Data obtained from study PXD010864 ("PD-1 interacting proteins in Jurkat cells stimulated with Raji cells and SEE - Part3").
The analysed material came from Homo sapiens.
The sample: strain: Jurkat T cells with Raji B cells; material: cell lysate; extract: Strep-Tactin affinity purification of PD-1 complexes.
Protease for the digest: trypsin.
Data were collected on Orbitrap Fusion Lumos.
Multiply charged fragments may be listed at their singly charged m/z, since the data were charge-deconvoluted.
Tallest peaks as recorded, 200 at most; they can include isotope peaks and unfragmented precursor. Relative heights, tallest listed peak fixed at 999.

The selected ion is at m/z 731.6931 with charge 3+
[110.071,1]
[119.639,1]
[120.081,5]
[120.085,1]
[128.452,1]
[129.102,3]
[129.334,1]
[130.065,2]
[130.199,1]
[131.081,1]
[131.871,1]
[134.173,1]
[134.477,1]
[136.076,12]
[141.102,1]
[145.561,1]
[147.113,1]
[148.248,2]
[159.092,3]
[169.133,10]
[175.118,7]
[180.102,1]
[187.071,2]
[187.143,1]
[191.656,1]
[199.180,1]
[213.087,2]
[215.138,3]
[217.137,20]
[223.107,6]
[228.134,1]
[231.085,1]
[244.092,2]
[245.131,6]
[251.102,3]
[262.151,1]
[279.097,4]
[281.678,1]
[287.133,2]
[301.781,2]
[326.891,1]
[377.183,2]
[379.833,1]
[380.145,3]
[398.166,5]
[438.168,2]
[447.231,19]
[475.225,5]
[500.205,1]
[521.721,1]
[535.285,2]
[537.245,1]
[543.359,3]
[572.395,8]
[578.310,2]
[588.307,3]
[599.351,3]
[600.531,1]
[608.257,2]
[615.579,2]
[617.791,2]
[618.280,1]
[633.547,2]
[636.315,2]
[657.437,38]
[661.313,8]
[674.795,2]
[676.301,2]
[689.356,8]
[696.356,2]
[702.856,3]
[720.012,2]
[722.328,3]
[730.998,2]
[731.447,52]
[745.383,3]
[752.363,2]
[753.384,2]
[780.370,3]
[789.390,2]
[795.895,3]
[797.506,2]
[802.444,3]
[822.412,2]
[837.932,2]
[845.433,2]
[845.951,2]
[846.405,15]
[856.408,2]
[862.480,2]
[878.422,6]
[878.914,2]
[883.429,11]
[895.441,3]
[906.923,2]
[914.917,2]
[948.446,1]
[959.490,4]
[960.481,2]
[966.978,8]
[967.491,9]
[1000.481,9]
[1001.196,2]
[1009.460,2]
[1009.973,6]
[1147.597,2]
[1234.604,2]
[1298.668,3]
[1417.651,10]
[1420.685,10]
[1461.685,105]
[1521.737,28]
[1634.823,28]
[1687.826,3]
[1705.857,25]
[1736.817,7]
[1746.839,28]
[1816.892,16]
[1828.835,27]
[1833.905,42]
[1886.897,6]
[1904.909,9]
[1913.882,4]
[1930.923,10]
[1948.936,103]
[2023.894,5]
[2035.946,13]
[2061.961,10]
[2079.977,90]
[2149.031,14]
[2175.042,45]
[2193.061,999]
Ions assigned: none
Candidate sequences: unassigned
Precursor neutral mass: 2192.057 Da